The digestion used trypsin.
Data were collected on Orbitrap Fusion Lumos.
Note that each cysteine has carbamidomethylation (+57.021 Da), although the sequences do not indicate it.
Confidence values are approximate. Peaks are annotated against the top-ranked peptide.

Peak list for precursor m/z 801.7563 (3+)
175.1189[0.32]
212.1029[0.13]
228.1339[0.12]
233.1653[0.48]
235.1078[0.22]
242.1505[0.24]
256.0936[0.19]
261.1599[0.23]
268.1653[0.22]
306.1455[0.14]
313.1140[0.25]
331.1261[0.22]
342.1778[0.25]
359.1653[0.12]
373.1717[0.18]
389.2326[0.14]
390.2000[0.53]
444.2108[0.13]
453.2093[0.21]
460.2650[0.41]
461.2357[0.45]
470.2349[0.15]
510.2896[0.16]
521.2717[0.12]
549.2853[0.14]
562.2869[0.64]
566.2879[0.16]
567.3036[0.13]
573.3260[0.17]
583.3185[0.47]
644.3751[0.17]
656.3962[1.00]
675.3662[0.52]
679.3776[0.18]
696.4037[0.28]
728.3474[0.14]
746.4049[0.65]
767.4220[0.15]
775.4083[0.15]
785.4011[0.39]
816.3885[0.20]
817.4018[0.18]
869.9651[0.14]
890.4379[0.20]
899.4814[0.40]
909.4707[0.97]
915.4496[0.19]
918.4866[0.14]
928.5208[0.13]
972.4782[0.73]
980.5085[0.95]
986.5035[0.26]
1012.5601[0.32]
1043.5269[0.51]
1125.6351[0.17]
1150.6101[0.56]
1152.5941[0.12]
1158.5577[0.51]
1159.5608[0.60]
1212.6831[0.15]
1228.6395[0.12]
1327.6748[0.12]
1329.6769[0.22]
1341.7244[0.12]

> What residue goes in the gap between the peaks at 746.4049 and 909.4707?
Observed 163.0658, residue mass 163.0633, matched to tyrosine (Y).

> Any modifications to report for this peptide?
No, none.

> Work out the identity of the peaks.
m/z 390.2000: y(3) +NEK
m/z 461.2357: y(4) +A
m/z 562.2869: y(5) +T
m/z 675.3662: y(6) +L
m/z 746.4049: y(7) +A
m/z 909.4707: y(8) +Y
m/z 980.5085: y(9) +A
m/z 1150.6101: y(11) +GL
m/z 242.1505: b(2) +LQ
m/z 470.2349: b(4) +NN
m/z 583.3185: b(5) +L
m/z 696.4037: b(6) +I
m/z 373.1717: y(3)-NH3
m/z 444.2108: y(4)-NH3
m/z 567.3036: y(11)-NH3++
m/z 453.2093: b(4)-NH3
m/z 566.2879: b(5)-NH3
m/z 679.3776: b(6)-NH3
m/z 306.1455: int. AYA
m/z 342.1778: int. NNL

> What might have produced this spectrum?
LQNNLIATEGAQGLAYALTANEK, 0.99
Probable second peptide in the scan: LFESLINEPGLLEK, charge 2, m/z 801.44; its peaks: b(2) 261.1599, y(6) 656.3962, y(8) 899.4814, y(11) 1212.6831, y(12) 1341.7244